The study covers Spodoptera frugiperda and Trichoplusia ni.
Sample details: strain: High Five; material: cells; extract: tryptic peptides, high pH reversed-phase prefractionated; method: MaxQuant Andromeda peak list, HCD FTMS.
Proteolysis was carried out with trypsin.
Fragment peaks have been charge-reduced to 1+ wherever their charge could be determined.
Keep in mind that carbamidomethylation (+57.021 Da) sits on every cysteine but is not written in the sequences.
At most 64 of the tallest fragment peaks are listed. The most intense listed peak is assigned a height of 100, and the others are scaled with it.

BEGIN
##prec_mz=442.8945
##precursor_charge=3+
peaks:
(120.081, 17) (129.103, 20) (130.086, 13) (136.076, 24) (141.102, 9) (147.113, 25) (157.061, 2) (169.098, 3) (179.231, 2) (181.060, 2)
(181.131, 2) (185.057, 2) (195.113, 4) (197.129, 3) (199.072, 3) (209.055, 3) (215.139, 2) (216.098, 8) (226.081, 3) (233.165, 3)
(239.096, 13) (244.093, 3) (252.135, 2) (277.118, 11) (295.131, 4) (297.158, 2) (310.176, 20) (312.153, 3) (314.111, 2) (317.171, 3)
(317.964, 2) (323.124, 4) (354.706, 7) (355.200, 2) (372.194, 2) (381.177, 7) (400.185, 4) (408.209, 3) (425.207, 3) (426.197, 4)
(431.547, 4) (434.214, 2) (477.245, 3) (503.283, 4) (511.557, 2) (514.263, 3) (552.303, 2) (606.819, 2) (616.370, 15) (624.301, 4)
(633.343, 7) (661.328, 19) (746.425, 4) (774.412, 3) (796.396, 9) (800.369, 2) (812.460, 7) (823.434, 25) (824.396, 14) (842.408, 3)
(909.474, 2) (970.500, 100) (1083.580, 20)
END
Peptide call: NEIFDREIYK
Estimated confidence: 99%
Other contenders: -
Modified residues: none
Formula: C60H91N15O19
Theoretical neutral mass: 1325.6616 Da
Share of listed intensity explained: 58%
Protein: glutaryl-CoA dehydrogenase (ETF) (LOC113498745, A0A7E5W243)
Taxon: Trichoplusia ni
Observed mass: 1325.662 Da
Peak identities: [(120.081, "immonium F"), (129.103, "y1-H2O+"), (130.086, "y1-NH3+"), (136.076, "immonium Y"), (147.113, "y1+"), (216.098, "a2+"), (226.081, "b2-H2O+"), (244.093, "b2+"), (310.176, "y2+"), (354.706, "y5++"), (477.245, "y7-NH3++"), (514.263, "internal DREI"), (552.303, "y4+"), (606.819, "y9++"), (823.434, "y6+"), (970.500, "y7+"), (1083.580, "y8+")]